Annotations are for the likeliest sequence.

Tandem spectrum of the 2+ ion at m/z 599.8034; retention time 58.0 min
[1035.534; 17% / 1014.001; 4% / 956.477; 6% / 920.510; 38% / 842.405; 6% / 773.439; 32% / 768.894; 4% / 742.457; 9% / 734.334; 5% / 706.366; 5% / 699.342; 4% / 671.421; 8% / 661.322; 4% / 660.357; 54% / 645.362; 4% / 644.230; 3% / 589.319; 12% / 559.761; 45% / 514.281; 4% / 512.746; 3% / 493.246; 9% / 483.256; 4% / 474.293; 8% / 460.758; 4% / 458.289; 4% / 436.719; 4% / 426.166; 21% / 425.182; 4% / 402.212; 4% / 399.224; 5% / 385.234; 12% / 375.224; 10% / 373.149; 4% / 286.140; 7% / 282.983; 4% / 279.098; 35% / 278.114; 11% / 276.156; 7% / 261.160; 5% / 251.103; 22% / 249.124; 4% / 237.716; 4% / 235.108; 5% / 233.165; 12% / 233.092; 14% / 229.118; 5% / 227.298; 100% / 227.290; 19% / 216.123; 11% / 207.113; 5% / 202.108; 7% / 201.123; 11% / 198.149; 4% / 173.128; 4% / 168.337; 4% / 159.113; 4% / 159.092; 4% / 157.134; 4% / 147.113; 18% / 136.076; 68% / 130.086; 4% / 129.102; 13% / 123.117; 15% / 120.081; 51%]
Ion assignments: 147.11 (y(1) +K), 276.16 (y(2) +E), 375.22 (y(3) +V), 474.29 (y(4) +V), 589.32 (y(5) +D), 660.36 (y(6) +A), 773.44 (y(7) +I), 920.51 (y(8) +F), 460.76 (y(8)++), 1035.53 (y(9) +N[Deamidated]), 279.10 (b(2) +YN[Deamidated]), 426.17 (b(3) +F), 129.10 (y(1)-H2O), 130.09 (y(1)-NH3), 251.10 (a(2)), 201.12 (int. VE-CO), 229.12 (int. VE), 233.17 (int. FI-CO), 261.16 (int. FI), 286.14 (int. ADV), 399.22 (int. IADV), 120.08 (immonium F), 136.08 (immonium Y)
Candidate: YN[Deamidated]FIADVVEK, probability 0.99
Monoisotopic mass: 1197.5918 Da
Share of listed intensity explained: 55%
Backbone bonds with an ion: 9 of 9
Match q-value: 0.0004
Neutral mass: 1197.592 Da
Residues whose order the peaks leave open: none

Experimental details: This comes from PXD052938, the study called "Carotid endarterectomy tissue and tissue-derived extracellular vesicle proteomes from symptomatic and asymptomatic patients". The sample was sourced from Homo sapiens. Proteins were subjected to digestion with trypsin. MS/MS on Orbitrap Exploris 480, fragmentation by HCD.